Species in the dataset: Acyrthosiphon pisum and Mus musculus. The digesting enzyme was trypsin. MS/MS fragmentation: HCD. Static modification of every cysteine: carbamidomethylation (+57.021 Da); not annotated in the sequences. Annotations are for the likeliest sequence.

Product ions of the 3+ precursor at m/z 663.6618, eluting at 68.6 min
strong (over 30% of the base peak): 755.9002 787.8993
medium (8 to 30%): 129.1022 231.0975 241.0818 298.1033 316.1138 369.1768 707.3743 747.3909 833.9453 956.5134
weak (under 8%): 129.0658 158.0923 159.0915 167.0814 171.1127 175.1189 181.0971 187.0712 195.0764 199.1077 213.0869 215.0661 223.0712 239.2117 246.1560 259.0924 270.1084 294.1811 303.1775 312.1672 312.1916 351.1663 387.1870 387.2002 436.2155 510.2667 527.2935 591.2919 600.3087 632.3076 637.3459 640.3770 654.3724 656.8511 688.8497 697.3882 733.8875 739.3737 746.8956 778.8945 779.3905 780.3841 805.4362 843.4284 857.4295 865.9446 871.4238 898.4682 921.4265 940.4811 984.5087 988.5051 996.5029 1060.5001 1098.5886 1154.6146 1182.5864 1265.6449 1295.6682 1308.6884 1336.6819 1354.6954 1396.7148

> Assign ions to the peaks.
175.1189 y(1) +R; 246.1560 y(2) +A; 591.2919 y(5) +PTM[Oxidation]; 921.4265 y(8) +GCI; 632.3076 y(10)^2 +WR; 688.8497 y(11)^2 +L; 739.3737 y(12)^2 +T; 787.8993 y(13)^2 +P; 865.9446 y(15)^2 +GV; 259.0924 b(2) +EE; 316.1138 b(3) +G; 158.0923 y(1)-17; 527.2935 y(5)-64; 640.3770 y(6)-64; 1060.5001 y(9)-17; 600.3087 y(10)-64^2; 656.8511 y(11)-64^2; 707.3743 y(12)-64^2; 755.9002 y(13)-64^2; 778.8945 y(13)-18^2; 779.3905 y(13)-17^2; 833.9453 y(15)-64^2; 857.4295 y(15)-17^2; 241.0818 b(2)-18; 298.1033 b(3)-18; 231.0975 a(2); 294.1811 int PTL-18; 312.1916 int PTL; 654.3724 int PTLWR; 159.0915 imm(W)

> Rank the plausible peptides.
#1 EEGVPTLWRGCIPTM[Oxidation]AR	99%